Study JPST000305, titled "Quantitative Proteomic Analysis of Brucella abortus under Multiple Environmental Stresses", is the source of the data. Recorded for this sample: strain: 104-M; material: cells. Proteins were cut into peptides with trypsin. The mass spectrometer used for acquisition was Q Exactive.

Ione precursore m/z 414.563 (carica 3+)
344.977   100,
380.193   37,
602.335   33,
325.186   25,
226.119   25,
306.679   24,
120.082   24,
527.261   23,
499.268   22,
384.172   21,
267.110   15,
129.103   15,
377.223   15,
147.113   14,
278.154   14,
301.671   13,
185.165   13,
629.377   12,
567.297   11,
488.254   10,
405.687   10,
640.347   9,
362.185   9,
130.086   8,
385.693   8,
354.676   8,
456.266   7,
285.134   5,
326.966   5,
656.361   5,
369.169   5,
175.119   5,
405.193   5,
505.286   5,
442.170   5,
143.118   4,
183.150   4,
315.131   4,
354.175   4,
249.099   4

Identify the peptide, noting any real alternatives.
IEHFIPQVMK - 99%

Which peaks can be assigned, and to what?
120.082 immonium F
129.103 y(1)-H2O
130.086 y(1)-NH3
147.113 y(1)
278.154 y(2)
301.671 y(5)²⁺
325.186 internal-PQV
362.185 b(3)-H2O
377.223 y(3)
380.193 b(3)
488.254 y(4)-NH3
499.268 a(4)
505.286 y(4)
527.261 b(4)
602.335 y(5)
640.347 b(5)

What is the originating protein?
Uncharacterized protein (BruAb2_0413, Q578U2), residues 82 to 91.

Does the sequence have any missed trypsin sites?
It has none.

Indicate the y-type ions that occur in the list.
y1, y2, y3, y4 and y5.

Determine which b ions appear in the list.
b3, b4 and b5.